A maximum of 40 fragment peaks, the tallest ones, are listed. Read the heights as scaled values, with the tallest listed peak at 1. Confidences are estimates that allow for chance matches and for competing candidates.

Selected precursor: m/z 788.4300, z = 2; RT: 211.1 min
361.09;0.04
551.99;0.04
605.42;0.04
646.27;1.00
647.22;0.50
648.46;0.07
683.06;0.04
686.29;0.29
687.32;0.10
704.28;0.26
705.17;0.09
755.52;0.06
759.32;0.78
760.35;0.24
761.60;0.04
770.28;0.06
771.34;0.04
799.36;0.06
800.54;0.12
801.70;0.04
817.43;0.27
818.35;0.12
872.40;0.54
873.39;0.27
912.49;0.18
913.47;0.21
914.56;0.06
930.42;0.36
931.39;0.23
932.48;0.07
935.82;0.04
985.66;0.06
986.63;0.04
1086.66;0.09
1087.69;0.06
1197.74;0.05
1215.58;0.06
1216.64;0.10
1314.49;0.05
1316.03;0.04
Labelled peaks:
  646.27 y5
  647.22 y5 isotope
  686.29 b6-H2O
  687.32 b6-H2O isotope
  704.28 b6
  705.17 b6 isotope
  759.32 y6
  760.35 y6 isotope
  799.36 b7-H2O
  817.43 b7
  818.35 b7 isotope
  872.40 y7
  873.39 y7 isotope
  912.49 b8-H2O
  913.47 b8-NH3
  914.56 b8-NH3 isotope
  930.42 b8
  931.39 b8 isotope
  1086.66 y9
  1087.69 y9 isotope
Shortlist:
1) NFVETLIIPSTWR, 99%
Elemental formula: C74H114N18O20
Monoisotopic mass: 1574.8457 Da
Error: -0.1 ppm
Neutral mass: 1574.845 Da

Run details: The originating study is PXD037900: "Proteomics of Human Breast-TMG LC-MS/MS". Experimental condition: organism: Homo sapiens; material: decellularized breast tissue extracellular matrix; method: nanoLC-MS/MS, LTQ-Orbitrap Elite. Proteolysis: trypsin. Fragment ions were generated by CID. MS2 resolution: low (0.5 m/z tolerance).